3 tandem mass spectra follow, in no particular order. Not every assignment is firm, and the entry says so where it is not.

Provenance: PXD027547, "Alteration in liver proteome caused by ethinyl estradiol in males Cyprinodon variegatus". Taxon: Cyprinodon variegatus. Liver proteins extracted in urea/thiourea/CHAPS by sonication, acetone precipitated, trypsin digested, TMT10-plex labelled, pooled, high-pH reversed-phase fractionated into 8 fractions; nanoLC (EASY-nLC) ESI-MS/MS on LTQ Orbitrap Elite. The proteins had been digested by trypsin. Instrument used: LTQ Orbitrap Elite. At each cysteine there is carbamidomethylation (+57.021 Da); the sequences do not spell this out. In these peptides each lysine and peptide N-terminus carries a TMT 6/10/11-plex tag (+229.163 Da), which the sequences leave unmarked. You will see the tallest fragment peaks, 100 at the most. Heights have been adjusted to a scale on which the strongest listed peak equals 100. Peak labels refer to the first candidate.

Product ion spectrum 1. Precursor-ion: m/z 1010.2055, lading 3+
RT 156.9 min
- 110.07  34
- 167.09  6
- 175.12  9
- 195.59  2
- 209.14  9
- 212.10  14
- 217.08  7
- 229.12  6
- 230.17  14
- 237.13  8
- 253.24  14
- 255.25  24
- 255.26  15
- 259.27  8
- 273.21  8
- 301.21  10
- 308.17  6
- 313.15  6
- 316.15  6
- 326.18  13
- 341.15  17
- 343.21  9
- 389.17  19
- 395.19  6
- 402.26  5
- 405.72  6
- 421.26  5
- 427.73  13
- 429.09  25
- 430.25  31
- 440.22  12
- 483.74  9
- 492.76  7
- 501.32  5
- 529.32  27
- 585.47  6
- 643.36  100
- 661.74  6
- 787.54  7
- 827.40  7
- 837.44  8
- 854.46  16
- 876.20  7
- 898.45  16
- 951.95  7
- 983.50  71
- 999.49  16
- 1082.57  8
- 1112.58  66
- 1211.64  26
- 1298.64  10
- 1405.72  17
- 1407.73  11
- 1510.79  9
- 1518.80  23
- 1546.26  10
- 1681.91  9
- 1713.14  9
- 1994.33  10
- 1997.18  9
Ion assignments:
| m/z | ion |
|---|---|
| 175.12 | y1 |
| 343.21 | y3 |
| 827.40 | y8 |
| 898.45 | y9 |
| 999.49 | y10 |
| 1112.58 | y11 |
| 1211.64 | y12 |
| 1405.72 | y14 |
| 1518.80 | y15 |
| 301.21 | b1 |
| 430.25 | b2 |
| 529.32 | b3 |
| 643.36 | b4 |
| 854.46 | b6 |
| 983.50 | b7 |
| 1082.57 | b8 |
| 1298.64 | b10 |
| 1510.79 | b12 |
| 326.18 | y3-NH3 |
| 440.22 | y4-NH3 |
| 313.15 | y6-NH3 2+ |
| 837.44 | b6-NH3 |
| 273.21 | a1 |
| 402.26 | a2 |
| 501.32 | a3 |
| 209.14 | internal-HV-CO |
| 212.10 | internal-NP |
| 217.08 | internal-SE |
| 229.12 | internal-EV |
| 237.13 | internal-HV |
| 308.17 | internal-IGH |
| 316.15 | internal-EVS |
| 341.15 | internal-PNE |
| 421.26 | internal-IIGH |
| 110.07 | imm. H |
| 230.17 | whole tag |
Best match: AEVNPNEVSEVIIGHVLTAGQGQNPAR
Probability correct: 75%
Lower-ranked matches: none in contention

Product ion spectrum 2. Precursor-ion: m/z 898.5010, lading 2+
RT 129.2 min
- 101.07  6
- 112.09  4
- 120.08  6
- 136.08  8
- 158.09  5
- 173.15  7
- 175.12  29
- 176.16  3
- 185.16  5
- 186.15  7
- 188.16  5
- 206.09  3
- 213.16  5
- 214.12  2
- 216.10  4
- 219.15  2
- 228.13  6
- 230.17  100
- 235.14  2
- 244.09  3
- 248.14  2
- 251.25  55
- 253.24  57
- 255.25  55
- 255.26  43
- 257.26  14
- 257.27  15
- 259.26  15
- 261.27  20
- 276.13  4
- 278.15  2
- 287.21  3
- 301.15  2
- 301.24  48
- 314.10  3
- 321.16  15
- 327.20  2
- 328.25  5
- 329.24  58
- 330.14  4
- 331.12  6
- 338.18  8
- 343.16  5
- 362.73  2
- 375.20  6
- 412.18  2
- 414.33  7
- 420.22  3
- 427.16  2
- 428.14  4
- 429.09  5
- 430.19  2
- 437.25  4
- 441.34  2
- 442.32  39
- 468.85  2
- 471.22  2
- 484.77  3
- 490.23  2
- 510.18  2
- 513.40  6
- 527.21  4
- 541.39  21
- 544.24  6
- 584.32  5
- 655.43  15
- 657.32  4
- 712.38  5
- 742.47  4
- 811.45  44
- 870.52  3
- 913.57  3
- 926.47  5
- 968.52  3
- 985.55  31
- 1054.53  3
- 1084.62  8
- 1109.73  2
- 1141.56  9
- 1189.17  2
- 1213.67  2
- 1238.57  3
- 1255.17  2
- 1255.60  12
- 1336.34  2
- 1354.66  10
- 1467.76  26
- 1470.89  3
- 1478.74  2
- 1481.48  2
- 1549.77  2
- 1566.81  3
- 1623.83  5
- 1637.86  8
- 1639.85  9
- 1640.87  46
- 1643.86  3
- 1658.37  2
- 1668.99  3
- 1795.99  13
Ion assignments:
| m/z | ion |
|---|---|
| 175.12 | y1 |
| 338.18 | y2 |
| 437.25 | y3 |
| 584.32 | y4 |
| 712.38 | y5 |
| 811.45 | y6 |
| 926.47 | y7 |
| 1054.53 | y8 |
| 1141.56 | y9 |
| 1255.60 | y10 |
| 1354.66 | y11 |
| 1467.76 | y12 |
| 329.24 | b1 |
| 442.32 | b2 |
| 541.39 | b3 |
| 655.43 | b4 |
| 742.47 | b5 |
| 870.52 | b6 |
| 985.55 | b7 |
| 1084.62 | b8 |
| 158.09 | y1-NH3 |
| 321.16 | y2-NH3 |
| 420.22 | y3-NH3 |
| 1238.57 | y10-NH3 |
| 968.52 | b7-NH3 |
| 301.24 | a1 |
| 414.33 | a2 |
| 513.40 | a3 |
| 1795.99 | precursor |
| 185.16 | internal-LV-CO |
| 213.16 | internal-LV |
| 214.12 | internal-VN |
| 216.10 | internal-SQ |
| 228.13 | internal-VQ |
| 244.09 | internal-QD |
| 248.14 | internal-QF-CO |
| 276.13 | internal-QF |
| 301.15 | internal-VNS |
| 327.20 | internal-LVN |
| 330.14 | internal-NSQ |
| 331.12 | internal-SQD |
| 343.16 | internal-QDV |
| 375.20 | internal-VQF |
| 430.19 | internal-SQDV |
| 471.22 | internal-QDVQ |
| 490.23 | internal-DVQF |
| 101.07 | imm. Q |
| 112.09 | imm. R-NH3 |
| 120.08 | imm. F |
| 136.08 | imm. Y |
| 230.17 | whole tag |
Best match: VLVNSQDVQFVYR
Probability correct: 75%
Lower-ranked matches: none in contention

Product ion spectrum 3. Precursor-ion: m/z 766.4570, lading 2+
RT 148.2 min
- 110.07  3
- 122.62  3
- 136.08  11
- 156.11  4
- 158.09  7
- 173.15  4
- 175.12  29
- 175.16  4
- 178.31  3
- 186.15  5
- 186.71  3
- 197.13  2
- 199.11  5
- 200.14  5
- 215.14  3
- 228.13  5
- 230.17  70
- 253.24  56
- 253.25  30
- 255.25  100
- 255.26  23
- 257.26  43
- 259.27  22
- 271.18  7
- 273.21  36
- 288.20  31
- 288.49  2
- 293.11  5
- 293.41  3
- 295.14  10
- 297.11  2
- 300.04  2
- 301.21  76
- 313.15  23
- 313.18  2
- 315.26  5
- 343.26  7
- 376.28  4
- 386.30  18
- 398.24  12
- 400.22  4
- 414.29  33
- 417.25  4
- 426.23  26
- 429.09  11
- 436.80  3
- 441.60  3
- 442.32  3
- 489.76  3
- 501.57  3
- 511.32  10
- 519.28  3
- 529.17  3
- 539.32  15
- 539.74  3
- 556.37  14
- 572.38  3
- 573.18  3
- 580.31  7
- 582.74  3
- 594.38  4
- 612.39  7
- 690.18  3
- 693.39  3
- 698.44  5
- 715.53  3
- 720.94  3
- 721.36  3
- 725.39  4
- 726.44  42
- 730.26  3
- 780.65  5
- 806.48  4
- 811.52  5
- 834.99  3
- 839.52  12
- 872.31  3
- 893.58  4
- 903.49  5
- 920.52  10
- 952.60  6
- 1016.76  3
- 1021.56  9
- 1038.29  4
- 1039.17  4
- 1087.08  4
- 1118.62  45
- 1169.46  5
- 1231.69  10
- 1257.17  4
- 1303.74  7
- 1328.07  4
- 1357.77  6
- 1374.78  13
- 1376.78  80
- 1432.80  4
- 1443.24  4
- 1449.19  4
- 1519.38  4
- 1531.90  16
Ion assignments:
| m/z | ion |
|---|---|
| 175.12 | y1 |
| 288.20 | y2 |
| 417.25 | y3 |
| 580.31 | y4 |
| 693.39 | y5 |
| 806.48 | y6 |
| 920.52 | y7 |
| 1021.56 | y8 |
| 1118.62 | y9 |
| 1231.69 | y10 |
| 301.21 | b1 |
| 414.29 | b2 |
| 612.39 | b4 |
| 726.44 | b5 |
| 839.52 | b6 |
| 952.60 | b7 |
| 158.09 | y1-NH3 |
| 271.18 | y2-NH3 |
| 400.22 | y3-NH3 |
| 903.49 | y7-NH3 |
| 594.38 | b4-H2O |
| 273.21 | a1 |
| 386.30 | a2 |
| 698.44 | a5 |
| 811.52 | a6 |
| 1531.90 | precursor |
| 295.14 | internal-PTN-H2O |
| 313.15 | internal-PTN |
| 426.23 | internal-LPTN |
| 519.28 | internal-LLYE |
| 539.32 | internal-PTNLL |
| 136.08 | imm. Y |
| 230.17 | whole tag |
Best match: ALPTNLLYEIR
Probability correct: 75%
Lower-ranked matches: none in contention